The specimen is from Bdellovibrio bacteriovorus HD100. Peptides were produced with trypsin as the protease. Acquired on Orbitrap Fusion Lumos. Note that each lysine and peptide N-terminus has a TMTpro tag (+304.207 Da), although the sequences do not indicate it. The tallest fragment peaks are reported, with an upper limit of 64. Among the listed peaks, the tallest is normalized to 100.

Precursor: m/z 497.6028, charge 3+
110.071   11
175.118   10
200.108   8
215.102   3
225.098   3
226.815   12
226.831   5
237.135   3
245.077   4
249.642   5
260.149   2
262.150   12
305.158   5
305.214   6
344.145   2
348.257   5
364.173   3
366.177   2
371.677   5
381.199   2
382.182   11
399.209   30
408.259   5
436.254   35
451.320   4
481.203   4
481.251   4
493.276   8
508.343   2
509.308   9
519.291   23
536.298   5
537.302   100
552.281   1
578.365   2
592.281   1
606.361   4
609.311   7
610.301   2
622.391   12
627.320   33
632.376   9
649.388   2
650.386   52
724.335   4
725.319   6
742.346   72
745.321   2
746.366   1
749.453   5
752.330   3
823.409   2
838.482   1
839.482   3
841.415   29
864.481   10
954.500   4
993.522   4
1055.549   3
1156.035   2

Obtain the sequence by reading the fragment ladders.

Since the precursor at m/z 497.6028 has charge 3+, its neutral mass is 1489.787 Da.

y series read C-terminus first; origin at water plus a proton (19.018):
y1 175.118: +156.100 = R
y2 262.150: +87.032 = S
y3 399.209: +137.059 = H
y5 627.320: +228.111 = tentatively D + L/I, or E + V, or M + P, order unknown
y6 742.346: +115.026 = D
y7 841.415: +99.069 = V
y8 954.500: +113.085 = L/I
y9 1055.549: +101.049 = T
Intact peptide (MH+) less the final y ion: 435.24 = M with the terminal +304.21

The b series goes from the N-terminus, and its starting value is a proton (1.007):
b1 436.254: +435.247 = M with the terminal +304.21
b2 537.302: +101.048 = T
b3 650.386: +113.084 = L/I
b4 749.453: +99.067 = V
b5 864.481: +115.028 = D
b6 993.522: +129.041 = E

From b 993.522, y 399.209 and the neutral mass: 99.07 = V

The peptide in the match is MTIVDEVHSR, at 1489.788 Da by calculation. These steps cannot tell L from I.

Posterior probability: 99%
Fragment ions: 110.071 (imm. H); 175.118 (y1); 200.108 (y3^2); 215.102 (VD internal); 225.098 (HS internal); 237.135 (VH internal); 245.077 (DE internal); 249.642 (y4^2); 262.150 (y2); 305.158 (y5-H2O^2); 305.214 (tag ion); 344.145 (VDE internal); 366.177 (EVH internal); 371.677 (y6^2); 381.199 (y3-H2O); 382.182 (y3-NH3); 399.209 (y3); 408.259 (a1); 436.254 (b1); 481.203 (DEVH internal); 481.251 (y4-NH3); 509.308 (a2); 519.291 (b2-H2O); 537.302 (b2); 609.311 (y5-H2O); 622.391 (a3); 627.320 (y5); 632.376 (b3-H2O); 650.386 (b3); 724.335 (y6-H2O); 725.319 (y6-NH3); 742.346 (y6); 749.453 (b4); 823.409 (y7-H2O); 841.415 (y7); 864.481 (b5); 954.500 (y8); 993.522 (b6); 1055.549 (y9)